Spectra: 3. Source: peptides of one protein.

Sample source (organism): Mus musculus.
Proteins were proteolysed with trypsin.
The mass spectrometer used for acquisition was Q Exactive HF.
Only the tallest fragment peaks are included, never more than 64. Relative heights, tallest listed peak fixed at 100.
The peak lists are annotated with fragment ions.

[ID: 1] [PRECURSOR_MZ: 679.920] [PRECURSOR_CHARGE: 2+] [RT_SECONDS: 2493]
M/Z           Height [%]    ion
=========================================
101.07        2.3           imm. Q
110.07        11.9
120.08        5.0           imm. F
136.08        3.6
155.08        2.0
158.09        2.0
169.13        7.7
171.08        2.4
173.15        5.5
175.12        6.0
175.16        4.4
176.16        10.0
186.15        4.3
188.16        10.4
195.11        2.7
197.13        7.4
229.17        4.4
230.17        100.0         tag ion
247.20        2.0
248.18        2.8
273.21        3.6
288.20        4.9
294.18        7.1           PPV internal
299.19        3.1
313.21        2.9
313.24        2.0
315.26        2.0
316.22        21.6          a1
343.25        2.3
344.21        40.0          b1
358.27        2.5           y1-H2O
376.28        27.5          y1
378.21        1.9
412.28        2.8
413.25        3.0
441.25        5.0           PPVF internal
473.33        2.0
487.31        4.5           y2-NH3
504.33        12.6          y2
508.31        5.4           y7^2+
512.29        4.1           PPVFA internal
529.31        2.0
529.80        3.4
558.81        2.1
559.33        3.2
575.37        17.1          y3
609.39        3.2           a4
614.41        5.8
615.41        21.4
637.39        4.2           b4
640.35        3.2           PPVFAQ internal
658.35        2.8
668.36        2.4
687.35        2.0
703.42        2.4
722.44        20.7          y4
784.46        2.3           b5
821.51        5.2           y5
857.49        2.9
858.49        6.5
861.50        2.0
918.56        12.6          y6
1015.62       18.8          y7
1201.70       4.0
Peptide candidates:
#1 (tmt)-NPPVFAQK(tmt) - fairly high, 90%

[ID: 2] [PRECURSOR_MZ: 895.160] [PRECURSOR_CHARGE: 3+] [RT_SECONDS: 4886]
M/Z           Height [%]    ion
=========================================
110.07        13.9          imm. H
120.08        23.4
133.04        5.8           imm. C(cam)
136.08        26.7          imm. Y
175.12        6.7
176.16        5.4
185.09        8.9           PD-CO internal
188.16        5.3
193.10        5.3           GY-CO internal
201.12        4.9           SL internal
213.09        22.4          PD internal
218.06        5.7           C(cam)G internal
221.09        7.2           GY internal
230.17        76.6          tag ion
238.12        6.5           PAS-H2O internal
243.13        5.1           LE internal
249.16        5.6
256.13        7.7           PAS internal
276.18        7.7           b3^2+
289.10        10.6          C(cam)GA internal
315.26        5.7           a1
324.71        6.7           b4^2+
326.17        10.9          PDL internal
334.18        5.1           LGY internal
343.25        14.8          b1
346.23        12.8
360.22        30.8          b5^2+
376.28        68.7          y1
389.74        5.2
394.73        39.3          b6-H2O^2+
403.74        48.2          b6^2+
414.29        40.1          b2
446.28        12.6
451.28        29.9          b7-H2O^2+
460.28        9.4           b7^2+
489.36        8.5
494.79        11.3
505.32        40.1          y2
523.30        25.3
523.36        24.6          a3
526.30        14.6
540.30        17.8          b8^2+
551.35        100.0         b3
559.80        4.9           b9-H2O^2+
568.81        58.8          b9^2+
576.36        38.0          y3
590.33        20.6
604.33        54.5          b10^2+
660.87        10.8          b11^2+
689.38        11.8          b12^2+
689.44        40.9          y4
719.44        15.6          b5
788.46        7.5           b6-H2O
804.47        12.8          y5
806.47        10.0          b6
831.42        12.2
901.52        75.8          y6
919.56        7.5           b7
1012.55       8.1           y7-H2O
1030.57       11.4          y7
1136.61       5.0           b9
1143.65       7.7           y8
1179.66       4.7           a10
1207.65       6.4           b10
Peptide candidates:
#1 (tmt)-LAHPASLC(cam)GALGYLEPDLAEK(tmt) - high, 99%

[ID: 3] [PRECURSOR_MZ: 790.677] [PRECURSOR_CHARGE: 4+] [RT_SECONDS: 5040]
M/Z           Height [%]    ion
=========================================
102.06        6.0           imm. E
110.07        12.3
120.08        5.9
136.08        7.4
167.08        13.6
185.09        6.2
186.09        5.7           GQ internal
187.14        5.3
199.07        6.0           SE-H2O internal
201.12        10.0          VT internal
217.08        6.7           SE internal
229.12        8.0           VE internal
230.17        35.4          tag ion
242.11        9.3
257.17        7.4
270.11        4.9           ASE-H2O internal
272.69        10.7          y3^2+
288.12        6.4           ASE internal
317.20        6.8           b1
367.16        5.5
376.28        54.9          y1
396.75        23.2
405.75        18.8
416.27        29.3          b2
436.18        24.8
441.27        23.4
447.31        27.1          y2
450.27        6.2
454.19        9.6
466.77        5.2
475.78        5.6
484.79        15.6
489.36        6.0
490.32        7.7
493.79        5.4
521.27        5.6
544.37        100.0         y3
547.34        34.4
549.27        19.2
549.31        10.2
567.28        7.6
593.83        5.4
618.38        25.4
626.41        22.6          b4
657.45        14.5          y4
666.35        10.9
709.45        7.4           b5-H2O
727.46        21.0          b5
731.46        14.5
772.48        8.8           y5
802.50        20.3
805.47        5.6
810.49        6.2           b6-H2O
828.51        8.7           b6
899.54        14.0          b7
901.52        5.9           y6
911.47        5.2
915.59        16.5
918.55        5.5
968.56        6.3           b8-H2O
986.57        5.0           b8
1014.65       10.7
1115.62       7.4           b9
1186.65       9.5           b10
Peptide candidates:
#1 (tmt)-SVPLTTASEAVEVTLSDSGGQEDLPAK(tmt) - high, 99%

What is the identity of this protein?
Transforming acidic coiled-coil-containing protein 2 (Tacc2, Q9JJG0).

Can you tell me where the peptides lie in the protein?
SVPLTTASEAVEVTLSDSGGQEDLPAK (426-452), LAHPASLCGALGYLEPDLAEK (851-871), NPPVFAQK (872-879).

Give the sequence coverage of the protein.
Sequence coverage is 5% (56 of 1149 residues).